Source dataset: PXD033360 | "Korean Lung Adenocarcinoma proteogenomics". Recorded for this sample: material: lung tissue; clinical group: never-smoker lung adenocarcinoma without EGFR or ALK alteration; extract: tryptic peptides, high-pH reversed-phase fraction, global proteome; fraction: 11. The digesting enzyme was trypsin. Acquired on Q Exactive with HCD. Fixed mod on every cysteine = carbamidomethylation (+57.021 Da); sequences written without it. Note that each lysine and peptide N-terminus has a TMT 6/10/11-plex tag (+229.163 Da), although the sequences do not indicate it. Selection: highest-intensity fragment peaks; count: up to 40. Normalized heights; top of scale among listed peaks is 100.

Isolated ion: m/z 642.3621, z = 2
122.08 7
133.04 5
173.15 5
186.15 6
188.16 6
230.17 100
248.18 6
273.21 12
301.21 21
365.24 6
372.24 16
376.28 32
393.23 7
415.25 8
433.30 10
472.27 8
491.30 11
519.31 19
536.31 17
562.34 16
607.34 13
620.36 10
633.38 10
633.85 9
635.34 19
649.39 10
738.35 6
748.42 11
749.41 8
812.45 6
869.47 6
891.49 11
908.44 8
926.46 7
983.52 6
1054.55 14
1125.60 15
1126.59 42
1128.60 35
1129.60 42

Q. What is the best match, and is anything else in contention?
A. {"ANGYLCK": "high"}

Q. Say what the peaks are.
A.
133.04	immonium C(cam)
230.17	whole tag
273.21	a1
301.21	b1
376.28	y1
415.25	b2
472.27	b3
536.31	y2
607.34	a4
633.85	prec-NH3 2+
635.34	b4
649.39	y3
748.42	b5
812.45	y4
869.47	y5
908.44	b6
983.52	y6

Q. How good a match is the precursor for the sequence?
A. We calculate m/z 642.3627, so the error is -1.0 ppm.